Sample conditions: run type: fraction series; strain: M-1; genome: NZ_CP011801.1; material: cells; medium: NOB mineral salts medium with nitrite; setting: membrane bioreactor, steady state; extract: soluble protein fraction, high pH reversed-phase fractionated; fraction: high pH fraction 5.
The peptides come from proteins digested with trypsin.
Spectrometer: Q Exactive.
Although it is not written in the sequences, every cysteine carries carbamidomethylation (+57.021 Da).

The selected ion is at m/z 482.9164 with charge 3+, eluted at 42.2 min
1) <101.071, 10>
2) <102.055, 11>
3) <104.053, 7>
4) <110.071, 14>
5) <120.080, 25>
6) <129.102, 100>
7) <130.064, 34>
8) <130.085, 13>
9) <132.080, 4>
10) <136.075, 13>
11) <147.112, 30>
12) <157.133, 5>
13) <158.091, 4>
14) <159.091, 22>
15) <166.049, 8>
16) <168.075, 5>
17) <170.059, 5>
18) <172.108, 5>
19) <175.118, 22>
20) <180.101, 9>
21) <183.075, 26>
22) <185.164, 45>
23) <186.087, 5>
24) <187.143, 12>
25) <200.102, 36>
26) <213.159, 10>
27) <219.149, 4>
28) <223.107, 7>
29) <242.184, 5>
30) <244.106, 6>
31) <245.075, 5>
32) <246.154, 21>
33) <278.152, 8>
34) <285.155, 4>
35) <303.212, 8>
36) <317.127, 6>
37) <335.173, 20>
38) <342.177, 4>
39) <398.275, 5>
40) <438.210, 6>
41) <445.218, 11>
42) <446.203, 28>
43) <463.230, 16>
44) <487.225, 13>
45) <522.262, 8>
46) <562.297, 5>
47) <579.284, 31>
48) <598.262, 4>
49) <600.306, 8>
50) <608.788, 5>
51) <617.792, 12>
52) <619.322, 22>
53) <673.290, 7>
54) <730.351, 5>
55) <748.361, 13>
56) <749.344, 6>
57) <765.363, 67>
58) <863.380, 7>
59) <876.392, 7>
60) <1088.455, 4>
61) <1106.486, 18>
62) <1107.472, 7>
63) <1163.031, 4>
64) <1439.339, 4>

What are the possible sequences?
VIKGWDEGVQGMK
Assignment confidence: confident, 99%
Close rivals: none in contention

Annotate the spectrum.
101.071  Imm-Q
102.055  Imm-E
104.053  Imm-M
129.102  y1-H2O
130.085  y1-NH3
147.112  y1
159.091  Imm-W
185.164  a2
213.159  b2
278.152  y2
285.155  GVQ internal
317.127  QGM internal
335.173  y3
342.177  GVQG internal
398.275  b4
445.218  y4-H2O
446.203  y4-NH3
463.230  y4
487.225  KGWD internal
562.297  y5
608.788  y11-H2O²⁺
617.792  y11²⁺
619.322  y6
730.351  y7-H2O
748.361  y7
863.380  y8
1106.486  y10

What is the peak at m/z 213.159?
What appears at m/z 213.159 is b2, namely the first 2 residues (VI), charge 1+.

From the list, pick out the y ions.
y1, y2, y3, y4, y5, y6, y7, y8, y10 and y11.